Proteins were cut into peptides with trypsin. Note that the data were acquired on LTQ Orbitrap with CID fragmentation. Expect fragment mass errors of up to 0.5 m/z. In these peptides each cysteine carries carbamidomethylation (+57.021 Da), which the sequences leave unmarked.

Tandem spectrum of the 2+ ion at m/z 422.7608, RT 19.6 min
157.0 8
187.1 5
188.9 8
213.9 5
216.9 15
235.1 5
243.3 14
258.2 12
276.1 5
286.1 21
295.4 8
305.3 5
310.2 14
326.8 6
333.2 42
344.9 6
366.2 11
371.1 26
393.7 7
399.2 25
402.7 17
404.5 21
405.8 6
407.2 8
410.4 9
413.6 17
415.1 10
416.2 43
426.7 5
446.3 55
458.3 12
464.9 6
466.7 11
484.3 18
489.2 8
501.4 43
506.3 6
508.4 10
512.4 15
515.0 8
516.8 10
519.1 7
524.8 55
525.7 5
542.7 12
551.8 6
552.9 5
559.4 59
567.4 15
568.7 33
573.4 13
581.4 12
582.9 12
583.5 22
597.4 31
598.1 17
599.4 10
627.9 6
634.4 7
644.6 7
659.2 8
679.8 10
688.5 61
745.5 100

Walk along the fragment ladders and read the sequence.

The uncharged mass of the precursor at m/z 422.7608 (2+) is 843.507 Da.

y series, reading in from the C-terminus, initial value water plus a proton (19.018):
y? 333.2: +314.2 = a gap, perhaps K/Q + W
y? 446.3: +113.1 = L/I
y? 559.4: +113.1 = L/I
y? 688.5: +129.1 = E
y? 745.5: +57.0 = G
Between the last y ion and the whole peptide (MH+): 99.0 = V

b ladder (N-terminus first), start = proton (1.007):
b? 157.0: +156.0 = a gap, perhaps R, or G + V
b? 286.1: +129.1 = E
b? 399.2: +113.1 = L/I
b? 512.4: +113.2 = L/I
b? 599.4: +87.0 = S
MH+ - H2O - last b ion: 227.1 = a gap, perhaps A + R, or K/Q + V, or L/I + N

These singly charged ions give only part of the sequence: VGELLS{227.1}. L stands for leucine or isoleucine, which have the same mass.

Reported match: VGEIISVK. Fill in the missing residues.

227.1 = VK (calculated 227.163)
Total: 843.507 Da calculated, 843.507 Da from the precursor.

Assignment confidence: confident, 99%
Ion assignments:
b2 157.0
a3 258.2
b3 286.1
y3 333.2
y6^2 344.9
b4 399.2
y4 446.3
b5 512.4
y5 559.4
b6-H2O 581.4
b6 599.4
y6 688.5
y7 745.5